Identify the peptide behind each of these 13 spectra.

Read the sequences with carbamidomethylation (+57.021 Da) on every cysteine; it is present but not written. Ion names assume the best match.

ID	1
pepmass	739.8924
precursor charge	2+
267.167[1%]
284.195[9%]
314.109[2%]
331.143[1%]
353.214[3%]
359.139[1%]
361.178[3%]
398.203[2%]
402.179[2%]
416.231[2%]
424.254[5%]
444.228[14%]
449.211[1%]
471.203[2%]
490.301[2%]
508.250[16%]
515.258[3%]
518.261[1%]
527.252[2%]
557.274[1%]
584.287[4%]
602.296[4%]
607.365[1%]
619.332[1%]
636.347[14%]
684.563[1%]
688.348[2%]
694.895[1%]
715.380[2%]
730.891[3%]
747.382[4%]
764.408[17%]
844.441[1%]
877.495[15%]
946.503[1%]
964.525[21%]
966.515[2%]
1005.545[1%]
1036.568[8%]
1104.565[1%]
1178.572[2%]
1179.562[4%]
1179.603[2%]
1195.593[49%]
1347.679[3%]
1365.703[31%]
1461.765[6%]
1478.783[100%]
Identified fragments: y5 602.296; y6 715.380; b5 636.347; b6 764.408; b7 877.495; b8 1005.545; y5-H2O 584.287; b5-NH3 619.332; b6-NH3 747.382; precursor-H2O++ 730.891
First choice: HRQTLQLQPSDR
Confidence: fairly confident
Close rivals: none in contention

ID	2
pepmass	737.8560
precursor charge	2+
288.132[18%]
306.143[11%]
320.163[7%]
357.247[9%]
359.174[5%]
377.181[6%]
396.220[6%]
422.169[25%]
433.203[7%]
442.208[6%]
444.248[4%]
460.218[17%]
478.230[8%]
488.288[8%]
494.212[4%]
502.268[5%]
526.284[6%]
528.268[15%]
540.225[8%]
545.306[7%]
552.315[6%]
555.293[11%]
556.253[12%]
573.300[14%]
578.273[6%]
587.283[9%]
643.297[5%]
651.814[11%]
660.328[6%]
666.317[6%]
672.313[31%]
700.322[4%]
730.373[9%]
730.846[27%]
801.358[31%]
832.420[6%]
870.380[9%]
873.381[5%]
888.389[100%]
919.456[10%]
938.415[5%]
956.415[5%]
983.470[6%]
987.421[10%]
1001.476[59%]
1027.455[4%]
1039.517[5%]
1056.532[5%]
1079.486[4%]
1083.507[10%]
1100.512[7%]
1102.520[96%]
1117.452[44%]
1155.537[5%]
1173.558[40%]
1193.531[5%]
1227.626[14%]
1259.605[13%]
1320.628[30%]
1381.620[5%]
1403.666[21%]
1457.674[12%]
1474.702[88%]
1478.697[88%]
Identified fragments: y8 832.420; y9 919.456; y9++ 460.218; b7 643.297; b9 801.358; b10 888.389; b11 1001.476; b10-H2O 870.380; b11-H2O 983.470; precursor 1474.702
First choice: STPGVNSSASLSPDR
Confidence: fairly confident
Close rivals: none in contention

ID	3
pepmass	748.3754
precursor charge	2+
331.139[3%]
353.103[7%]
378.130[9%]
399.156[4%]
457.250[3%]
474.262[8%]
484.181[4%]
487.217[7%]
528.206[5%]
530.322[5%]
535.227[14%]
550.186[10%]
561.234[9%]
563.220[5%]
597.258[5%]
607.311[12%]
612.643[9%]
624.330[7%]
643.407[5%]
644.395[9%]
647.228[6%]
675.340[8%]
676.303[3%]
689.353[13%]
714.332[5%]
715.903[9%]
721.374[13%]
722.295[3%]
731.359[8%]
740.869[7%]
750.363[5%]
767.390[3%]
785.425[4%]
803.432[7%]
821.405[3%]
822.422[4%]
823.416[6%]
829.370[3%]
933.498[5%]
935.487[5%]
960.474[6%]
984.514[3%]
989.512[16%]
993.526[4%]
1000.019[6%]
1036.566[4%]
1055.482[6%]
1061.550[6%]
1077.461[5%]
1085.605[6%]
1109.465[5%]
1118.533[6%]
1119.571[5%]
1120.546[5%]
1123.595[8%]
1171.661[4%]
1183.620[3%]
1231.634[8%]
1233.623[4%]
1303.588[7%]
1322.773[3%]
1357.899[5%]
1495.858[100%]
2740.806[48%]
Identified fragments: y4 530.322; y5 643.407; y6 803.432; y8 989.512; y9 1118.533; y10 1231.634; y6-H2O 785.425; y10-H2O++ 607.311; b9-H2O 1077.461; b11-H2O 1303.588
First choice: TYLEGECLELLR
Confidence: confident
Close rivals: none in contention

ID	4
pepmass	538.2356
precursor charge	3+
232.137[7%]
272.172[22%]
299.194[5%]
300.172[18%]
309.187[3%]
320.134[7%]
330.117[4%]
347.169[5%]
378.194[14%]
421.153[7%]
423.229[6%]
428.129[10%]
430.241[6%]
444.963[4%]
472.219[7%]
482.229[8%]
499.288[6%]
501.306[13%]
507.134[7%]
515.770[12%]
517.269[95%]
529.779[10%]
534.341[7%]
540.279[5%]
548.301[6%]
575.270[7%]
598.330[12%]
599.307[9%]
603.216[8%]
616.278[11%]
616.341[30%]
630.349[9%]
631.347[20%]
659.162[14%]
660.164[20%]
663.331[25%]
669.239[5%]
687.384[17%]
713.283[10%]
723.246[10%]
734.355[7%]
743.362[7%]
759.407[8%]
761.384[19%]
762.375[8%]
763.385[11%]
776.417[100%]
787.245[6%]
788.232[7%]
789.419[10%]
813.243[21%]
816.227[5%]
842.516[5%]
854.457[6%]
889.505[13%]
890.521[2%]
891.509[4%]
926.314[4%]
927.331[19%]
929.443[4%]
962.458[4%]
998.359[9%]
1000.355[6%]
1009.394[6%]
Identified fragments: y5 517.269; y6 630.349; b3 421.153; y3-NH3 300.172
First choice: M(ox)LCDTWCIEAAAR
Confidence: fairly confident
Close rivals: none in contention

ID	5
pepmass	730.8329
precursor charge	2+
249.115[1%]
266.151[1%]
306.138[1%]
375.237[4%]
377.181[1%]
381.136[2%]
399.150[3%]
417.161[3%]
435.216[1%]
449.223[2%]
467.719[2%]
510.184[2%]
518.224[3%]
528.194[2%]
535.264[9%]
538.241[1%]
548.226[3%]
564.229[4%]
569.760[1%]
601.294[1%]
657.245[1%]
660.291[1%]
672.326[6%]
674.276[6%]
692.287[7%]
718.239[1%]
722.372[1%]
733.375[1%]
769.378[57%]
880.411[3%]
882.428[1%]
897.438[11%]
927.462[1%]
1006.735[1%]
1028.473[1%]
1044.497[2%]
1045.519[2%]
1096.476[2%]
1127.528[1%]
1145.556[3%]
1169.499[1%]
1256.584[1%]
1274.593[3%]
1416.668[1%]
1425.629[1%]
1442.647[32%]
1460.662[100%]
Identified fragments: y3 375.237; y4 535.264; y5 672.326; y6 769.378; y7 897.438; y7++ 449.223; y8 1044.497; y9 1145.556; y10 1274.593; b4 417.161; b5 564.229; b6 692.287; y7-NH3 880.411; y9-H2O 1127.528; y10-H2O 1256.584; b4-H2O 399.150; b6-H2O 674.276; precursor 1460.662; internal TFQ 377.181
First choice: EGETFQPHCSIR
Confidence: confident
Close rivals: none in contention

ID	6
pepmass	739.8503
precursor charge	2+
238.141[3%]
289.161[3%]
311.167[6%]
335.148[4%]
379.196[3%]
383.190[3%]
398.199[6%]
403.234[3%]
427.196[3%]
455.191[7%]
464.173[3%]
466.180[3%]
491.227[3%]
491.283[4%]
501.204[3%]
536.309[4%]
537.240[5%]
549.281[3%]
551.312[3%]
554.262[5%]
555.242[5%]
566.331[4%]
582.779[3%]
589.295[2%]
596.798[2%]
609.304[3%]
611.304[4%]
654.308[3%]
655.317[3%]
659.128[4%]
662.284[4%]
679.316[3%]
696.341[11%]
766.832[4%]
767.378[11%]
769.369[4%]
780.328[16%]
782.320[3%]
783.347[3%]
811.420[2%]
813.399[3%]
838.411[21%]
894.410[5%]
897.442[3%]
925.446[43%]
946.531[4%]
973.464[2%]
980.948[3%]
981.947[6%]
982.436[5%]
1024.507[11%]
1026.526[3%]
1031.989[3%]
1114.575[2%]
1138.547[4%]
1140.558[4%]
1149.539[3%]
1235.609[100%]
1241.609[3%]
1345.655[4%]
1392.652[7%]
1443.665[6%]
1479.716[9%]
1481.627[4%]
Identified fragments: y4 536.309; y5 696.341; y6 767.378; y7 838.411; y8 925.446; y9 1024.507; y10 1138.547; y11 1235.609; b4 455.191; b5 554.262; y5-NH3 679.316; y11-H2O++ 609.304; y12-H2O 1345.655; b5-NH3 537.240; a4 427.196
First choice: DQPNVSAACLEFK
Confidence: confident
Close rivals: none in contention

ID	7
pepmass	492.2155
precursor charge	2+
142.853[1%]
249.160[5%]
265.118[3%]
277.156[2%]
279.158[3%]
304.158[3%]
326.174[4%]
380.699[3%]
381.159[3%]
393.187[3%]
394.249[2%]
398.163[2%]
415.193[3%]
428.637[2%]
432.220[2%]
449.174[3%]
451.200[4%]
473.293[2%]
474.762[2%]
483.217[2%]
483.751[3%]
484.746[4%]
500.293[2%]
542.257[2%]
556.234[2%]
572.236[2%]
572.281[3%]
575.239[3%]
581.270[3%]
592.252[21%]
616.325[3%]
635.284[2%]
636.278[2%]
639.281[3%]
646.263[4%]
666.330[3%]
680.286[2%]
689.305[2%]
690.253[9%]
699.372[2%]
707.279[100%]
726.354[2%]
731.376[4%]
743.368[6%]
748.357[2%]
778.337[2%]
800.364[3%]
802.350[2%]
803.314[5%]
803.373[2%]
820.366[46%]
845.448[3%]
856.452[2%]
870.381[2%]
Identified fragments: y2 304.158; y3 432.220; y4 592.252; y5 707.279; y6 820.366; b2 277.156; y3-NH3 415.193; y5-NH3 690.253; y6-H2O 802.350; a2 249.160; precursor-H2O++ 483.217
First choice: YLDCQER
Confidence: confident
Close rivals: none in contention

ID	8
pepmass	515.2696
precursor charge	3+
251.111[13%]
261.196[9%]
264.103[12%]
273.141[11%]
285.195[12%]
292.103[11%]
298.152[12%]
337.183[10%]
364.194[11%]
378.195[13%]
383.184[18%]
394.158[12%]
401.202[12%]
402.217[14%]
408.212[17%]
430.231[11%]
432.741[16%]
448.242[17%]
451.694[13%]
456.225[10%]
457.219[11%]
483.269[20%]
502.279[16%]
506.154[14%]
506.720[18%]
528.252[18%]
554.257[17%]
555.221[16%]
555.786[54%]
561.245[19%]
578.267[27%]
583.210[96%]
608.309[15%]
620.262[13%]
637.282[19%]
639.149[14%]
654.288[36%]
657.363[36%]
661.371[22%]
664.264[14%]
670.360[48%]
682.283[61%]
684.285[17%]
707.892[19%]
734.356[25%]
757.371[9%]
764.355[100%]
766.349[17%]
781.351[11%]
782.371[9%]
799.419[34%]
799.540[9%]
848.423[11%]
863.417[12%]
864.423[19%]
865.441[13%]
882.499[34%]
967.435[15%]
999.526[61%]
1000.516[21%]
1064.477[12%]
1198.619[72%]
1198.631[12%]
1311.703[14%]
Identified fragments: y5 670.360; y6 799.419; y8 999.526; y10 1198.619; y11 1311.703; y7-NH3++ 448.242; y9-NH3++ 555.786; b5-NH3 528.252
First choice: MTIAQSLEHSWIK
Confidence: fairly confident
Close rivals: none in contention

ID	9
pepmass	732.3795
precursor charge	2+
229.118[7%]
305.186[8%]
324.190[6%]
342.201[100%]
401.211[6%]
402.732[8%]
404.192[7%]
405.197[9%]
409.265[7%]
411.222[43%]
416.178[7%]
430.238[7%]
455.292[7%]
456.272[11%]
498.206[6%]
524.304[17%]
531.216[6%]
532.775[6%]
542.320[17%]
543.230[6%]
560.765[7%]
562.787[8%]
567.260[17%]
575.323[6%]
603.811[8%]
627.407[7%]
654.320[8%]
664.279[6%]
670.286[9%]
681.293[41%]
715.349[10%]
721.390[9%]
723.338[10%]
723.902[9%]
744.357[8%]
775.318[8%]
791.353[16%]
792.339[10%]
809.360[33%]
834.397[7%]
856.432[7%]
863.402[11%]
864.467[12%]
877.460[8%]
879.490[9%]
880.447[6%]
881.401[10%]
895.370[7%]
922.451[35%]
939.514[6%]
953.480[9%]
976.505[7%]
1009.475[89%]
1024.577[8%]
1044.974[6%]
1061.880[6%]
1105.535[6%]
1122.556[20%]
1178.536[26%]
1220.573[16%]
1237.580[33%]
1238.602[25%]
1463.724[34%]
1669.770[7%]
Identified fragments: y3 404.192; y4 567.260; y5 681.293; y9 1122.556; b3 342.201; y5-NH3 664.279; y9-NH3 1105.535; b3-H2O 324.190; b8-H2O 879.490
First choice: LVEAIRTNYNDR
Confidence: fairly confident
Close rivals: none in contention

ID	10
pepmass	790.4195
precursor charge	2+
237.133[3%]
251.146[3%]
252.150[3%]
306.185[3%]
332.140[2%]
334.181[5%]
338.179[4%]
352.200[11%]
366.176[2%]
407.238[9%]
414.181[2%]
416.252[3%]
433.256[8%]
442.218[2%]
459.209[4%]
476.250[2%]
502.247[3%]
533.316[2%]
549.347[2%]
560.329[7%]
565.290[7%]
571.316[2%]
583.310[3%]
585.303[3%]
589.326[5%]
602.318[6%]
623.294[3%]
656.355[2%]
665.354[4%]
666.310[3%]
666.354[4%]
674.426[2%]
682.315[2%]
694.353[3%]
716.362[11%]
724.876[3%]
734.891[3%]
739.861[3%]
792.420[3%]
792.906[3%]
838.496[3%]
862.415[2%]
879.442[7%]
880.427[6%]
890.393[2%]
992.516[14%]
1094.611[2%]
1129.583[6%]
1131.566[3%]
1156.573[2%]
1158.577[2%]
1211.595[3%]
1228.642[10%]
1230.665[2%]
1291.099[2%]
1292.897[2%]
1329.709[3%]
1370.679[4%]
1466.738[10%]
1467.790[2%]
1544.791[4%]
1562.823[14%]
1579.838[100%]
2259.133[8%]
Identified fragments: y5 602.318; y6 716.362; y7 879.442; y8 992.516; y9 1129.583; y9++ 565.290; y10 1228.642; y11 1329.709; y11++ 665.354; y12 1466.738; b2 251.146; b3 352.200; y5-NH3 585.303; y7-NH3 862.415; y10-NH3 1211.595; y11-H2O++ 656.355; y12-H2O++ 724.876; b3-H2O 334.181; b4-H2O 433.256; b12-H2O++ 694.353; precursor 1579.838
First choice: LHTVHLYNNALER
Confidence: confident
Close rivals: none in contention

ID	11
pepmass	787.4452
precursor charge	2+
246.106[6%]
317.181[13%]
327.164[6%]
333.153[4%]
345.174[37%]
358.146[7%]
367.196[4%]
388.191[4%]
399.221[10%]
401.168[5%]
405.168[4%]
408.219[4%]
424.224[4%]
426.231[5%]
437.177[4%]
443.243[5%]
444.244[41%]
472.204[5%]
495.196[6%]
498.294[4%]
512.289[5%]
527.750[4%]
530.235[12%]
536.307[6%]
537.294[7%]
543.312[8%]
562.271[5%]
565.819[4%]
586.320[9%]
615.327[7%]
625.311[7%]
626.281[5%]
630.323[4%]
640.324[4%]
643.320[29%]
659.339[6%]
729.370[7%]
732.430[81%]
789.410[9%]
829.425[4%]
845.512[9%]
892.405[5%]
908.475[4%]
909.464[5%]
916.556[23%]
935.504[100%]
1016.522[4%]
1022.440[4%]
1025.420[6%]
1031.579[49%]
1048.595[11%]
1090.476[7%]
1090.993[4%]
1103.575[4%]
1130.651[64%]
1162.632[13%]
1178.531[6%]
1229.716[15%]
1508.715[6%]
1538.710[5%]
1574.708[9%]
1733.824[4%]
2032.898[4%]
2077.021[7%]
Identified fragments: y4 536.307; y6 732.430; y7 845.512; y8 916.556; y9 1031.579; y10 1130.651; y10++ 565.819; y11 1229.716; b3 246.106; b4 345.174; b5 444.244; b6 543.312; b8 729.370; b4-H2O 327.164; b5-H2O 426.231; b7-H2O 640.324; a4 317.181; internal VDAI 399.221; internal PVFLE 586.320
First choice: SSAVVVDAIPVFLEK
Confidence: confident
Close rivals: none in contention

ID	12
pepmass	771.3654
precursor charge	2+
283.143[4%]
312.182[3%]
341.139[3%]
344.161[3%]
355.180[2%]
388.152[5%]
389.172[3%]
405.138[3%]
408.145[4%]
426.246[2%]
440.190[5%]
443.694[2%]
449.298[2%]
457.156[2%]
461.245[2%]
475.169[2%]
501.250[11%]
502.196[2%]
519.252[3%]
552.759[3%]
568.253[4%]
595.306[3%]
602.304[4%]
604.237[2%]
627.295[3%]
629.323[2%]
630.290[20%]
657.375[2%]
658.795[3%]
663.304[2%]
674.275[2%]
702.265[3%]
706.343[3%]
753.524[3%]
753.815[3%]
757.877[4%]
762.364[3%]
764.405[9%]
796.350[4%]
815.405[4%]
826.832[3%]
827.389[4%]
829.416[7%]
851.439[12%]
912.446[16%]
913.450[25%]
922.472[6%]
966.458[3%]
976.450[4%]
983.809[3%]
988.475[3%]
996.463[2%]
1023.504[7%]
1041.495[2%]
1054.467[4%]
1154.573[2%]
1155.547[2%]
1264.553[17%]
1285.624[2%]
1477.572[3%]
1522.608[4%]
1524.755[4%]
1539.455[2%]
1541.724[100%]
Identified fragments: y4 426.246; y8 764.405; y9 851.439; y10 922.472; y11 1023.504; y12 1154.573; y13 1285.624; b7-NH3 674.275; precursor-H2O++ 762.364; precursor 1541.724
First choice: AGQMMTASPSPGPGPR
Confidence: fairly confident
Close rivals: none in contention

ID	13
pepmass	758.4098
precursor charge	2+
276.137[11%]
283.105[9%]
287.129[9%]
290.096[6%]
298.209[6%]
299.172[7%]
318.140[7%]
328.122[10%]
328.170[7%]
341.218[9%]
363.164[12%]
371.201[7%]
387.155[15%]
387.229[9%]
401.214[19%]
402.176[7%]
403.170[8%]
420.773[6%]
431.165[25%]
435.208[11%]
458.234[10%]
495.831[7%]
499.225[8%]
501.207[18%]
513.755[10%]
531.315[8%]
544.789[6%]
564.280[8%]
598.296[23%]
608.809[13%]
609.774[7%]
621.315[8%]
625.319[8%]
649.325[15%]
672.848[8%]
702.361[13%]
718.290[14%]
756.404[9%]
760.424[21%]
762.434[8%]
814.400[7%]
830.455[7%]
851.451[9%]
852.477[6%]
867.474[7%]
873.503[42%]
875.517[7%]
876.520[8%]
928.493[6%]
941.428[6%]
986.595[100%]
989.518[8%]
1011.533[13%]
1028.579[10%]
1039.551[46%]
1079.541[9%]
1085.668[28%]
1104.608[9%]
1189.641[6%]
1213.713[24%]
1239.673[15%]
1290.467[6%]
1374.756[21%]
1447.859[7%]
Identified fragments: y6 760.424; y7 873.503; y8 986.595; y9 1085.668; y11 1213.713; b5 431.165; b8 756.404; b7-H2O 625.319; internal GAVL 341.218
First choice: AACGAVLLTELLER
Confidence: fairly confident
Close rivals: none in contention

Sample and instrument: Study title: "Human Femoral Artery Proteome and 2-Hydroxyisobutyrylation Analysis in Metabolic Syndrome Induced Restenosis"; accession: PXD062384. Taxon: Homo sapiens. Proteins were proteolysed with trypsin. MS/MS acquired on timsTOF Pro. The peak lists were processed by MaxQuant, which moves fragments of known charge to their 1+ m/z.